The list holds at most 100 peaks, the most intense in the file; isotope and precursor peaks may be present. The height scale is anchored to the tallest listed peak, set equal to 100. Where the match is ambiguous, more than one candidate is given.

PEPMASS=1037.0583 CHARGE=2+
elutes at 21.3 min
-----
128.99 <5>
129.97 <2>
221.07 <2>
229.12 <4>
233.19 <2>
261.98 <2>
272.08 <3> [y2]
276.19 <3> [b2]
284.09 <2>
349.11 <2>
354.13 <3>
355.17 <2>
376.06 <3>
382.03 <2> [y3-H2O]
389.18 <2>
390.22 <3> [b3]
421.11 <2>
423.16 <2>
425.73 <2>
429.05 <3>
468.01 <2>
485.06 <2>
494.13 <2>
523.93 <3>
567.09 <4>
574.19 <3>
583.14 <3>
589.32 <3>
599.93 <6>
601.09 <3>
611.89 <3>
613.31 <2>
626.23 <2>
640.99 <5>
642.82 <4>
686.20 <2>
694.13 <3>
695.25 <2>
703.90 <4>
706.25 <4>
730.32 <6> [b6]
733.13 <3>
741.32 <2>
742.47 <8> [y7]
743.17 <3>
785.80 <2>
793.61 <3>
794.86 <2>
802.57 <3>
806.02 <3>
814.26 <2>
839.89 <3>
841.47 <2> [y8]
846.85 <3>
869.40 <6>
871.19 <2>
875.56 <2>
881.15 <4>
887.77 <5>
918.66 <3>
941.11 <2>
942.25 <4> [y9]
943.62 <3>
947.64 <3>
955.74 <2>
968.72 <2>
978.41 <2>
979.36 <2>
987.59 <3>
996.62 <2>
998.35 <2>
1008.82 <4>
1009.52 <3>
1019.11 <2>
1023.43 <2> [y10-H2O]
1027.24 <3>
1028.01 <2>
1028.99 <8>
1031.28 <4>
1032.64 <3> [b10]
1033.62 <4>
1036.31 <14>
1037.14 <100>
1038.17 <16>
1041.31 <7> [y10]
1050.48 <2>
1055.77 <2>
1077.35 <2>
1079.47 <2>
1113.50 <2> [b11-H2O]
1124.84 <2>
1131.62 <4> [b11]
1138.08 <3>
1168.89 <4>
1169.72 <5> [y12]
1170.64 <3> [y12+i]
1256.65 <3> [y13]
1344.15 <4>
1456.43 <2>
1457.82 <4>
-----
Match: KFNNLLSSGAVTVTGPSQPR
Est. probability: 0.99
Runners-up: none close
Molecular formula: C90H149N27O29
Precursor mass error: +0.3 ppm
Intensity explained: 14%
Bond coverage: 10 of 19
Protein: LD15904p (pzg, Q9VP57)
Taxon: Drosophila melanogaster
Observed mass: 2072.102 Da

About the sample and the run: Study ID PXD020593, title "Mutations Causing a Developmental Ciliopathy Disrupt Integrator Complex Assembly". Species listed for the study: Drosophila melanogaster and Homo sapiens. Experimental condition: strain: S2. The proteins had been digested by trypsin. The instrument was Orbitrap Fusion. The fragment scans are low resolution (about ±0.5 m/z).